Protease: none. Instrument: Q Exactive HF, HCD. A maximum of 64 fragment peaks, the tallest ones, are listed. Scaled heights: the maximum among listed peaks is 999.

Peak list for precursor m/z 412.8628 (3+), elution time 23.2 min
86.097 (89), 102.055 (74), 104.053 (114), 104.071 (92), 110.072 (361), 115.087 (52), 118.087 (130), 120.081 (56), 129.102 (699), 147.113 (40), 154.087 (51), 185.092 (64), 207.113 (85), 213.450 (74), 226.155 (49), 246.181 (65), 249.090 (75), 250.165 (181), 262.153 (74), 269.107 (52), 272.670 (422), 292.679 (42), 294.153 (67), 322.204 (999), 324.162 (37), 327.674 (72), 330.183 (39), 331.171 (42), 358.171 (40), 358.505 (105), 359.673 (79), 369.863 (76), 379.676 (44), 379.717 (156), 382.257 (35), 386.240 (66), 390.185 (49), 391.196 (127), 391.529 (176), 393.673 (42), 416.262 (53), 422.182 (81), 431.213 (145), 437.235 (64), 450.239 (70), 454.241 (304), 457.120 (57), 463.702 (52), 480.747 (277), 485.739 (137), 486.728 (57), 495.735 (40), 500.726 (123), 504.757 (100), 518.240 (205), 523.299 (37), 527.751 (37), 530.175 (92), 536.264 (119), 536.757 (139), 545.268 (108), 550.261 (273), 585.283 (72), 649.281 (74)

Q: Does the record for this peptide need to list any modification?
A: Yes, this peptide has oxidation on M1.

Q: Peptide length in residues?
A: The peptide is 11 residues long.

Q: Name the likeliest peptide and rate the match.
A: M(ox)ESDDARAARV, probability 0.99

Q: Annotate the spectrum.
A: immonium E = 102.055, immonium M = 104.053, y_1 = 118.087, a_2 = 249.090, y_6^2 = 322.204, y_7^2 = 379.717, p-CH4SO^3 = 391.529, y_4 = 416.262, y_8^2 = 437.235, y_9^2 = 480.747, b_5-CH4SO = 530.175, y_10-H2O^2 = 536.264, y_10-NH3^2 = 536.757, y_10^2 = 545.268